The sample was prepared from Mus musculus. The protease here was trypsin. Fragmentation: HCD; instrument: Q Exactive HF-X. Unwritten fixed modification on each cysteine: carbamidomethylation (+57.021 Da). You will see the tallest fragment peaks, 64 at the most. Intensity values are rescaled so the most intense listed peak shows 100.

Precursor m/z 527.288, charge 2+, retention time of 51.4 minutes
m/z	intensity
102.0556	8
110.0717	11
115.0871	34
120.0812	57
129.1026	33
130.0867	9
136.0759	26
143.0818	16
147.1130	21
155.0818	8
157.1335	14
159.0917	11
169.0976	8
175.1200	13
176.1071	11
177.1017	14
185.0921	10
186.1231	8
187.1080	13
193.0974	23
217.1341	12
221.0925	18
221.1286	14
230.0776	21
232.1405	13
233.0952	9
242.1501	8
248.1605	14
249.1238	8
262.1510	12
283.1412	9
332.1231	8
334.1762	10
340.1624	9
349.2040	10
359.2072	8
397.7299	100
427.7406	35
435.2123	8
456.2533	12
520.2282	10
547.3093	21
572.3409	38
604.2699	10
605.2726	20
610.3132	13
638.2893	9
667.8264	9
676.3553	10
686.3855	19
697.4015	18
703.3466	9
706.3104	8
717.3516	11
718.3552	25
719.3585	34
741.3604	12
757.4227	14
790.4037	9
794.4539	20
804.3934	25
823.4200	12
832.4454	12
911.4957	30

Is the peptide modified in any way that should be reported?
Yes, the following: carbamylation on the N-terminus.

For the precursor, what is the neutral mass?
First m/z − 1.00728, then × 2: 1052.561 Da.

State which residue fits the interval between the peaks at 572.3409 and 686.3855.
Difference 114.0446, in line with asparagine (N) (residue mass 114.0429).

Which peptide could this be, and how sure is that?
[Carbamyl]-VGPANPSLQK, high

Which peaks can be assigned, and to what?
a1 = 115.0871 | y1-H2O = 129.1026 | y1-NH3 = 130.0867 | b1 = 143.0818 | y1 = 147.1130 | PAN internal = 283.1412 | GPAN internal = 340.1624 | y8 2+ = 427.7406 | y9 2+ = 456.2533 | y5 = 572.3409 | y6 = 686.3855 | y7 = 757.4227 | y9 = 911.4957